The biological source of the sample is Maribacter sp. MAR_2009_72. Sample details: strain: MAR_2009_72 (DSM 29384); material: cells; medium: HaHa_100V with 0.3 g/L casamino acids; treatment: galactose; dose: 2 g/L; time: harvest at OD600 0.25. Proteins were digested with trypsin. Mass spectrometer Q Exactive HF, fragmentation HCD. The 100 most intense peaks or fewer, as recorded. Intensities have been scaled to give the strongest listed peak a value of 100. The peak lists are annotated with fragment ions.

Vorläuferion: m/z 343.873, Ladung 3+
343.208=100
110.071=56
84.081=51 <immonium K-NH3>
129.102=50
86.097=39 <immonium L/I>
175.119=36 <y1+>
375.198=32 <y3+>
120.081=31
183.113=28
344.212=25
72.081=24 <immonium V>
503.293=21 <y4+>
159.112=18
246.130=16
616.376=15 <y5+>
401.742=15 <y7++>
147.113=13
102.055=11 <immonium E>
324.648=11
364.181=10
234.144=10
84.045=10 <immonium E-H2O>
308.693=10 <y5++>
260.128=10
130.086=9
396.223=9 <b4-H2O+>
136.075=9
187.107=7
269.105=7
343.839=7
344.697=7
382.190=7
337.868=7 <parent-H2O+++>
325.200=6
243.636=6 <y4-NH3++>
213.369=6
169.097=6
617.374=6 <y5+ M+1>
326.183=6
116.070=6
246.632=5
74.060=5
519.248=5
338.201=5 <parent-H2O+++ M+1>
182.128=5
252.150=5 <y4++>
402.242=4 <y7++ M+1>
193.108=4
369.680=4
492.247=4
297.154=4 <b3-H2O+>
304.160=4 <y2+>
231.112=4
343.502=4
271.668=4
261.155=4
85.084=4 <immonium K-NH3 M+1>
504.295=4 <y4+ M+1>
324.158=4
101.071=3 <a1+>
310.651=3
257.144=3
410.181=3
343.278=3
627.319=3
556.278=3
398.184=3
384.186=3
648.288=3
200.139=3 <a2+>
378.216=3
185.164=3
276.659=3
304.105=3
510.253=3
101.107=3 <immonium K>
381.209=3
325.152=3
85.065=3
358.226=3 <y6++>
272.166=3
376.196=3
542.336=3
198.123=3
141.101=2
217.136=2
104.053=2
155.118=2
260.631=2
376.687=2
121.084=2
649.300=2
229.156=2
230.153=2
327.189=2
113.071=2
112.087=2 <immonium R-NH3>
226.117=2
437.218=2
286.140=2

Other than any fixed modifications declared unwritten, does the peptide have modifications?
The answer is no.

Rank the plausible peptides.
QVSVLKAER, high, 99%